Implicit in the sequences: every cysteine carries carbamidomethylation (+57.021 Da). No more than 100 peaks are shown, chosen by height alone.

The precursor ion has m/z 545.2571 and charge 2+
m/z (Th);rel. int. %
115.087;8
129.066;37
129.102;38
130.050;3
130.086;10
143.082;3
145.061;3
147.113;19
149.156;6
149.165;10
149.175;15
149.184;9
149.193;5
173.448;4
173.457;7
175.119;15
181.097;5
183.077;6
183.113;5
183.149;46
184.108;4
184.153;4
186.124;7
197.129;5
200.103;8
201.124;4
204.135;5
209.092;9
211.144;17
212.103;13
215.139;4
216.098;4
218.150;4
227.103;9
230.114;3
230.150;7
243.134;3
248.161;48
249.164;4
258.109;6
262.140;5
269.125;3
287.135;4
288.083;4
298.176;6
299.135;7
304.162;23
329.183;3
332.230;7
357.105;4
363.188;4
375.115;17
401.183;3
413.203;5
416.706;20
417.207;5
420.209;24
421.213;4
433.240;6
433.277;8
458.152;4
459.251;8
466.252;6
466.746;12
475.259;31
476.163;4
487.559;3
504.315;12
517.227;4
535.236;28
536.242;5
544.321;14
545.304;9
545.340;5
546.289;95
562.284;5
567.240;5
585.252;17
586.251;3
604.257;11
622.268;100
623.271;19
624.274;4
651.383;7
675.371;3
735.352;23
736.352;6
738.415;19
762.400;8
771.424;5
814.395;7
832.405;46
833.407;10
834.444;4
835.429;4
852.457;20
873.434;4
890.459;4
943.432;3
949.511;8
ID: GAEPISN(+0.98)GDTK (near certain)
Mods: deamidation on N7
Matched intensity: 47%
Cleavages seen: 9 of 10
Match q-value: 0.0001
Species: Fusobacterium nucleatum
Peak assignments: b2 (129.066), y1-H2O (129.102), y1-NH3 (130.086), y1 (147.113), a3 (230.114), y2-H2O (230.150), y2 (248.161), y2+i (249.164), b3 (258.109), N(+0.98)GD internal (288.083), PIS internal (298.176), y3 (363.188), SN(+0.98)GD internal (375.115), PISN(+0.98) internal (413.203), y8(2+) (416.706), y8(2+)+i (417.207), y4 (420.209), y4+i (421.213), y5-H2O (517.227), y5 (535.236), y5+i (536.242), PISN(+0.98)GD internal (585.252), PISN(+0.98)GD internal+i (586.251), y6-H2O (604.257), y6 (622.268), y6+i (623.271), y6+2i (624.274), y7 (735.352), y7+i (736.352), y8-H2O (814.395), y8 (832.405), y8+i (833.407), y9-H2O (943.432)

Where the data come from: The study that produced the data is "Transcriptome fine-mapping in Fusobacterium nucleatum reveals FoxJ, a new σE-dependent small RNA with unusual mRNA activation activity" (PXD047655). Biological source: Fusobacterium nucleatum subsp. nucleatum ATCC 23726. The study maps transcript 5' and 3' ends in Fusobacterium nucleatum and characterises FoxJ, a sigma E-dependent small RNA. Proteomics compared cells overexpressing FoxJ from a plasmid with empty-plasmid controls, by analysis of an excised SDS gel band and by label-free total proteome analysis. Protein cleavage by trypsin. Instrument: Orbitrap Fusion (fragmentation by HCD).